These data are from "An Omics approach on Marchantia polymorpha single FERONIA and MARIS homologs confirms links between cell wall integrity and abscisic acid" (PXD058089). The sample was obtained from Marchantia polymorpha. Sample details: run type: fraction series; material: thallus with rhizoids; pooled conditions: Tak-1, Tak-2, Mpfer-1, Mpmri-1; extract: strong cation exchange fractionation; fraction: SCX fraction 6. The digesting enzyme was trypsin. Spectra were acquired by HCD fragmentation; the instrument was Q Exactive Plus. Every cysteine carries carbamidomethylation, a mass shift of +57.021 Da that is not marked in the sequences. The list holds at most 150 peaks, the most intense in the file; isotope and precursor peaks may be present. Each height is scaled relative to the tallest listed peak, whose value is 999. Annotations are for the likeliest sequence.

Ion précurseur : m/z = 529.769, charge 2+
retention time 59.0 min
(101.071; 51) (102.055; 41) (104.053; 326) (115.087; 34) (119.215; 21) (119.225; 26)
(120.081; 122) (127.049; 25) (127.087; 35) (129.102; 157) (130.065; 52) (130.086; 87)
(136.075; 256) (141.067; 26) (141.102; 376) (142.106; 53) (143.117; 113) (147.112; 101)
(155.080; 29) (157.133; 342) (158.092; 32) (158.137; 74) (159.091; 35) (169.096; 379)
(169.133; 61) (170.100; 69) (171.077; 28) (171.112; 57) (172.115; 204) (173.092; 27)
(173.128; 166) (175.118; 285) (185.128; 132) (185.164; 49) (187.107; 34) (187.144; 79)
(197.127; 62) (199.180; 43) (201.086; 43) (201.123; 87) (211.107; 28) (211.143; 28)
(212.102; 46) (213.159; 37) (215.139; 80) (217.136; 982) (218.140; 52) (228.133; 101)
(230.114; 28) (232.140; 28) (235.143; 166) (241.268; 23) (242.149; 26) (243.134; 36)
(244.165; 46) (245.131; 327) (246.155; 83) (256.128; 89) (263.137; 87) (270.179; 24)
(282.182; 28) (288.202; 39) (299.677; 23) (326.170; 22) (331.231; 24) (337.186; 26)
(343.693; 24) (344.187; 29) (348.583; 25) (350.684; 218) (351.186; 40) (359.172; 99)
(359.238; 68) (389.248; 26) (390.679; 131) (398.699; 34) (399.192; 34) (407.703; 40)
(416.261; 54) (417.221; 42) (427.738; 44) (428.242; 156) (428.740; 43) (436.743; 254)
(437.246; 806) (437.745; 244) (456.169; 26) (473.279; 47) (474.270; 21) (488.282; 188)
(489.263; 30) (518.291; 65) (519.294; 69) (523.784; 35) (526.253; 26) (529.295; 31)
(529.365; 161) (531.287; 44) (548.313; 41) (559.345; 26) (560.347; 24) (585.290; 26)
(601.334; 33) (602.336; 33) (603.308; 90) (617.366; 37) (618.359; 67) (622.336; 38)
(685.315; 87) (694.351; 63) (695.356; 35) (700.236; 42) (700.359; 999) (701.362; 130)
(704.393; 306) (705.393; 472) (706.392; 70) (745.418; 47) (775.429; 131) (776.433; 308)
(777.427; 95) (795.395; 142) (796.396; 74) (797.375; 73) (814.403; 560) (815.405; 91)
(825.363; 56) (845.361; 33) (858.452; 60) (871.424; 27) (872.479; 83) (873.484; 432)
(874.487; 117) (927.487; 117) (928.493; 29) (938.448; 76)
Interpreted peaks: immonium E (102.055); immonium M (104.053); y1-NH3 (158.092); y1 (175.118); a2 (217.136); a2 isotope (218.140); b2 (245.131); y2 (246.155); y6 2+ (350.684); y6 2+ isotope (351.186); b3 (359.172); y3 (359.238); y7-H2O 2+ (398.699); y7-NH3 2+ (399.192); y7 2+ (407.703); internal NPDE (456.169); y4 (488.282); internal PDELA (526.253); y5 (603.308); y6 (700.359); y6 isotope (701.362); y7-NH3 (797.375); y7 (814.403); y7 isotope (815.405); y8 (927.487); y8 isotope (928.493)
Possible identities:
- MLNPDELAR | 99%
Elemental formula: C44H75N13O15S
Calculated monoisotopic mass: 1057.5226 Da
Cleavages seen: 8 of 8
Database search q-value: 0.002
Protein: Protein kinase domain-containing protein (AXG93_2899s1150, A0A176VE64)